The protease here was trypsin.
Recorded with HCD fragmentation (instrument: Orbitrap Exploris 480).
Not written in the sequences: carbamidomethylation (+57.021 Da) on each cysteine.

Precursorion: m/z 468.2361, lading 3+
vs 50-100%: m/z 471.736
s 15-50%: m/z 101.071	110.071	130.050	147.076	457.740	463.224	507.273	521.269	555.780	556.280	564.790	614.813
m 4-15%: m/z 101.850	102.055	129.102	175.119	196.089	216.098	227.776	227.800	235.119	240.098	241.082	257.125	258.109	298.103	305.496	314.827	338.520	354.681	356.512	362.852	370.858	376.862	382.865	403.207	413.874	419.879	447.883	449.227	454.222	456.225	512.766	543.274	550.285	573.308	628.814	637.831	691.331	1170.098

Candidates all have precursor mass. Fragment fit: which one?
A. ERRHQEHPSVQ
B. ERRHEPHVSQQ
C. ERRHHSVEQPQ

Option B: ERRHEPHVSQQ. b and y ions matched to peaks: 2 for A, 7 for B and 2 for C.

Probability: 98%
Ions assigned: 101.071 = imm(Q), 102.055 = a1, 110.071 = imm(H), 130.050 = y1-NH3, 147.076 = y1, 216.098 = int(SQ), 235.119 = int(PH), 257.125 = y2-H2O, 258.109 = y2-NH3, 354.681 = b5++, 403.207 = b6++, 463.224 = b7-NH3++, 471.736 = b7++, 521.269 = b8++, 555.780 = b9-H2O++, 556.280 = b9-H2O++ 13C, 564.790 = b9++, 628.814 = b10++, 691.331 = b5-NH3